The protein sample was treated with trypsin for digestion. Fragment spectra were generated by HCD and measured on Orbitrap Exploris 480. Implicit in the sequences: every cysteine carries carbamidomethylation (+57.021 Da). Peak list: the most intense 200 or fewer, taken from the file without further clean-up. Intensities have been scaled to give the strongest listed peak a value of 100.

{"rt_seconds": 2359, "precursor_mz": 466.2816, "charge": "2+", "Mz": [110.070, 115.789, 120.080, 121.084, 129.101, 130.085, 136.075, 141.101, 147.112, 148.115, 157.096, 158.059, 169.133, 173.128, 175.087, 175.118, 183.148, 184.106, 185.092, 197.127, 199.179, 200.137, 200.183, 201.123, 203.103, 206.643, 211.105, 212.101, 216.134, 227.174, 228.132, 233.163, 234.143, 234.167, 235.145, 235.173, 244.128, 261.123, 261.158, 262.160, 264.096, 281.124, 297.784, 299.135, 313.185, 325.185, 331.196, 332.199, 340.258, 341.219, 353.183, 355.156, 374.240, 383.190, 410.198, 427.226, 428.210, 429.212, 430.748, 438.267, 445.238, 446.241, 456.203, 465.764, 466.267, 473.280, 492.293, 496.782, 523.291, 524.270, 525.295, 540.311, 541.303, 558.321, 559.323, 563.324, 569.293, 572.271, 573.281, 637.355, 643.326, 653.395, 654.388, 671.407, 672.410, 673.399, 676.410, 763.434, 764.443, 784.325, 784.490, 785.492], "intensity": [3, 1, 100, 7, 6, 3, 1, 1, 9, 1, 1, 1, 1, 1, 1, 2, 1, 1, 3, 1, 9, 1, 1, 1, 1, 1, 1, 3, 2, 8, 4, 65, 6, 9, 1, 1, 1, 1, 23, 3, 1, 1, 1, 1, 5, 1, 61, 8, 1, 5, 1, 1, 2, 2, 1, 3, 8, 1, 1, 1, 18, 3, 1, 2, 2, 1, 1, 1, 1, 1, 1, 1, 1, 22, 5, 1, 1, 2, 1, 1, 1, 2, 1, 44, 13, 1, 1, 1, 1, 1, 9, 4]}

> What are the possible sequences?
FLILNPSK - firm

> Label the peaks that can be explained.
120.08 is Imm-F, 121.08 is Imm-F iso1, 129.10 is y(1)-H2O+, 130.09 is y(1)-NH3+, 147.11 is y(1)+, 148.12 is y(1)+ iso1, 157.10 is internal PS-CO, 184.11 is internal NP-CO, 185.09 is internal PS, 199.18 is internal LI-CO, 200.14 is internal LN-CO, 200.18 is internal LI-CO iso1, 212.10 is internal NP, 216.13 is y(2)-H2O+, 227.17 is internal LI, 228.13 is internal LN, 233.16 is a(2)+, 234.14 is y(2)+, 234.17 is a(2)+ iso1, 235.15 is y(2)+ iso1, 235.17 is a(2)+ iso2, 261.16 is b(2)+, 262.16 is b(2)+ iso1, 281.12 is internal NPS-H2O, 299.14 is internal NPS, 313.19 is y(3)-H2O+, 325.19 is internal LNP, 331.20 is y(3)+, 332.20 is y(3)+ iso1, 340.26 is internal LIL, 341.22 is internal ILN, 374.24 is b(3)+, 427.23 is y(4)-H2O+, 428.21 is y(4)-NH3+, 429.21 is y(4)-NH3+ iso1, 438.27 is internal ILNP, 445.24 is y(4)+, 446.24 is y(4)+ iso1, 540.31 is y(5)-H2O+, 558.32 is y(5)+, 559.32 is y(5)+ iso1, 653.40 is y(6)-H2O+, 671.41 is y(6)+, 672.41 is y(6)+ iso1, 784.49 is y(7)+, 785.49 is y(7)+ iso1